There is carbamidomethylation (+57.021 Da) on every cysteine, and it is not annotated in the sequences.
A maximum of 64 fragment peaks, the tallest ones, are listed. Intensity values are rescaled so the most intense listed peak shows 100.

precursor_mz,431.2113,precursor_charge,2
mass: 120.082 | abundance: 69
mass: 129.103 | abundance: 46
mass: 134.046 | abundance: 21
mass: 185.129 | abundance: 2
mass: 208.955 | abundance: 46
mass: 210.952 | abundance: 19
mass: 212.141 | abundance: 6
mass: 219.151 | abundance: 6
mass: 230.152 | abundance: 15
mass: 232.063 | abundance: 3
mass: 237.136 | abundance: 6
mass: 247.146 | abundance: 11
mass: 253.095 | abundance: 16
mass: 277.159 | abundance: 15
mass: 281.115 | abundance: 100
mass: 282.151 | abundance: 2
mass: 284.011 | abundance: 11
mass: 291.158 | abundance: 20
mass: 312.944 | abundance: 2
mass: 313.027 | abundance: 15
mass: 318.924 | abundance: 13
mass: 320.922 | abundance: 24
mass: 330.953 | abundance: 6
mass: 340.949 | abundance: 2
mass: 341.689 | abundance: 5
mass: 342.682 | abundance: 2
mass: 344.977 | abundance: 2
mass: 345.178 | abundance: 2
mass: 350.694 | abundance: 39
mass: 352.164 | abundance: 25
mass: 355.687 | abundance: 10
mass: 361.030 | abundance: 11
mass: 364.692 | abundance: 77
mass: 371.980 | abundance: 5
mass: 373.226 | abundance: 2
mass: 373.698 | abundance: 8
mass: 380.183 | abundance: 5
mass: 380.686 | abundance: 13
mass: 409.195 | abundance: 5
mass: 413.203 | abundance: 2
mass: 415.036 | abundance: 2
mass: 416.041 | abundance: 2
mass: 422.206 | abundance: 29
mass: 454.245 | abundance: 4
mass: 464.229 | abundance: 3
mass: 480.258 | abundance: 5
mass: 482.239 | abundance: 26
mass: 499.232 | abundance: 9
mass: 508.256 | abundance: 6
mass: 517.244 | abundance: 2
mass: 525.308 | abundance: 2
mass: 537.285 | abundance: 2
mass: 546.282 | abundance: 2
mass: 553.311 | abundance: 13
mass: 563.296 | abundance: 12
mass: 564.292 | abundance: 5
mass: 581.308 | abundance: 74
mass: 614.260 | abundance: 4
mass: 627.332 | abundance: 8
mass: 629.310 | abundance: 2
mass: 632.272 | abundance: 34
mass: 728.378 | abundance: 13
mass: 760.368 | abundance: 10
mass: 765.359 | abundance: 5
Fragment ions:
- 134.046: y1
- 281.115: y2
- 380.183: y3
- 517.244: y4
- 632.272: y5
- 760.368: y6
- 380.686: y6^2+
- 230.152: b2
- 345.178: b3
- 482.239: b4
- 581.308: b5
- 291.158: b5^2+
- 728.378: b6
- 364.692: b6^2+
- 499.232: y4-H2O
- 614.260: y5-H2O
- 212.141: b2-H2O
- 464.229: b4-H2O
- 563.296: b5-H2O
- 282.151: b5-H2O^2+
- 355.687: b6-H2O^2+
- 454.245: a4
- 553.311: a5
- 422.206: precursor-H2O^2+
- 219.151: VF-CO internal
- 237.136: HV internal
- 247.146: VF internal
- 253.095: DH internal
- 352.164: DHV internal
- 480.258: KDHV internal
- 120.082: imm F
Leading candidate: TKDHVFD
Confidence: 99%
Formula: C38H56N10O13 | Calculated monoisotopic mass: 860.4028 Da | Backbone bonds with an ion: 6 of 6 | From protein: SHC-transforming protein 4 (SHC4, Q6S5L8) | Residues: 582-588 | Organism: Homo sapiens | Order taken from the database: none

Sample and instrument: The sample derives from Homo sapiens. Method used for fragmentation: HCD.